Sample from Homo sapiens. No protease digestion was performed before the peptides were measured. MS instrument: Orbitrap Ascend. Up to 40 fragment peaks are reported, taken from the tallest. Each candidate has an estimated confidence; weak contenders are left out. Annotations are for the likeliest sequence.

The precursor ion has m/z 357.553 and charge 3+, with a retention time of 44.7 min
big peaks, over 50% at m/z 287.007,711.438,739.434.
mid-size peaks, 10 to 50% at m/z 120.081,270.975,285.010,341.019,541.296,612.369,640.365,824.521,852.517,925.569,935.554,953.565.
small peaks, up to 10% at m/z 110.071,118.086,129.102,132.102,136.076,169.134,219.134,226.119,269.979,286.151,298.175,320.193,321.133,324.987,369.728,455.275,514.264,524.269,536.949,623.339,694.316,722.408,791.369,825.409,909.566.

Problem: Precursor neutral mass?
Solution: Subtract 1.00728 from the m/z and multiply the result by 3: 1069.637 Da.

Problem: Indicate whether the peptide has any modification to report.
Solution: Negative.

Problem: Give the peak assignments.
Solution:
* 118.086 = y1
* 219.134 = y2
* 541.296 = b4
* 640.365 = b5
* 739.434 = b6
* 852.517 = b7
* 953.565 = b8
* 524.269 = b4-NH3
* 623.339 = b5-NH3
* 722.408 = b6-NH3
* 935.554 = b8-H2O
* 612.369 = a5
* 711.438 = a6
* 824.521 = a7
* 925.569 = a8

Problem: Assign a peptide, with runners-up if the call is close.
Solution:
- RRNNVVITV: almost certain

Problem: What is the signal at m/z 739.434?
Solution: m/z 739.434 corresponds to b6, i.e. the first 6 residues (RRNNVV), charge 1+.